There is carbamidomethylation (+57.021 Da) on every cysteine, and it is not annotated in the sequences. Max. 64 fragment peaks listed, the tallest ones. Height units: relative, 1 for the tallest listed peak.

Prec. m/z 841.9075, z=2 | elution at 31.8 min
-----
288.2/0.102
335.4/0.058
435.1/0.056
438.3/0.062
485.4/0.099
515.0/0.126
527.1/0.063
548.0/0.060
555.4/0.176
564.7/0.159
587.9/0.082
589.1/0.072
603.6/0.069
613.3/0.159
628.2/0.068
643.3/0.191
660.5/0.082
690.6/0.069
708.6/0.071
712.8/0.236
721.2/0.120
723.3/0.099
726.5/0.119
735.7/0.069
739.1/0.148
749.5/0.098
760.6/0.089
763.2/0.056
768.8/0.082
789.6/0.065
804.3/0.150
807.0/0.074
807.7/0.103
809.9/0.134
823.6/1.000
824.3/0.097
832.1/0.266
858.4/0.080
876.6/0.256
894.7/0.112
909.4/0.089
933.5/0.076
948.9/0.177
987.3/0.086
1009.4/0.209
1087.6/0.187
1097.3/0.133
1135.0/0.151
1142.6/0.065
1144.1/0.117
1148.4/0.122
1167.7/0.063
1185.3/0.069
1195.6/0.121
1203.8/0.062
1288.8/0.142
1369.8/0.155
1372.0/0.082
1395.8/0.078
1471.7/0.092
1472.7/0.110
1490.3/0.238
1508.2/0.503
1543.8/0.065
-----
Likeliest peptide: AVAATLFDSEENM[Oxidation]IR
Probability: 99%
Modifications: oxidation on M13 | Formula: C71H115N19O26S | Matched intensity: 7% | Cleavages seen: 4 of 14 | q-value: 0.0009 | From protein: Chaperone protein ClpB (clpB, A0ABY6HJ26) | Species: Acetobacterium wieringae | Measured neutral mass: 1681.800 Da | Order not fixed by the main ion series: A1-L6, D8-N12, I14-R15
Peak annotations:
| m/z | ion |
|---|---|
| 1009.4 | y8 |
| 288.2 | y2 |
| 858.4 | b9-H2O |
| 1395.8 | b13 |
| 527.1 | b6 |
| 435.1 | y3 |

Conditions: The study's record names Acetobacterium wieringae and Anaerotignum neopropionicum DSM 3847. Experimental condition: strain: Acetobacterium wieringae strain JM + Anaerotignum neopropionicum DSM 3847; material: cell pellet; treatment: carbon monoxide with 20 mM acetate; medium: basal medium with 1 mM formate, 0.1 g/L yeast extract, 20 mM acetate, CO/N2/CO2 (50:30:20) headspace; time: day 4; extract: SDS lysate, in-gel trypsin digest; fraction: gel slice 1. Digestion was done with trypsin. Spectra were acquired by CID fragmentation; the instrument was LTQ Orbitrap. Fragments were measured at unit resolution, so match them within 0.5 m/z.